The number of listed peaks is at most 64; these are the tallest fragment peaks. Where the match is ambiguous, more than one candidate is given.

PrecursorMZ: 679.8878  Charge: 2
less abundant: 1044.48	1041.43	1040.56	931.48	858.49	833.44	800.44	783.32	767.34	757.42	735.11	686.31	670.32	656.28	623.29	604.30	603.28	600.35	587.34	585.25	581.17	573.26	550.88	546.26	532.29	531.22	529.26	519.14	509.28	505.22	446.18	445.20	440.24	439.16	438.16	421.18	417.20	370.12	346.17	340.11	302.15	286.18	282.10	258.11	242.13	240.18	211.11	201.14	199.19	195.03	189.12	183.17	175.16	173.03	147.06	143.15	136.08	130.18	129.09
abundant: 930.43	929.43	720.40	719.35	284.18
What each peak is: 147.06 = y1 | 438.16 = y3 | 509.28 = y4 | 719.35 = y6 | 929.43 = y8 | 529.26 = y9++ | 189.12 = b2 | 302.15 = b3 | 129.09 = y1-H2O | 258.11 = y2-NH3 | 421.18 = y3-NH3 | 604.30 = y5-H2O | 1040.56 = y9-NH3 | 284.18 = b3-H2O | 623.29 = b6-NH3 | 833.44 = b8-NH3 | 136.08 = Y immonium | 930.43 = y8 isotope | 1041.43 = y9-NH3 isotope
Proposed sequence: TSIQPLPIAYQK
Probability: 99%
Runners-up: -
Mods: none | Molecular formula: C63H103N15O18 | Precursor error: +0.4 ppm | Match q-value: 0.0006 | Protein match: 5'-nucleotidase (Tery_2384, Q112H0) | Residues: 203-214 | Taxon: Trichodesmium erythraeum | Neutral mass: 1357.761 Da

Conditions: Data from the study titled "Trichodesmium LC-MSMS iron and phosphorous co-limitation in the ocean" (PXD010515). Organism of origin: Trichodesmium erythraeum IMS101. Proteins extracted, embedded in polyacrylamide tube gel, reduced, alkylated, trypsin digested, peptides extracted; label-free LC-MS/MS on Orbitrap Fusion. Recorded for this sample: strain: IMS101. Peptides were produced with trypsin as the protease. Data were collected on Orbitrap Fusion. Fragment m/z values are accurate only to about 0.5.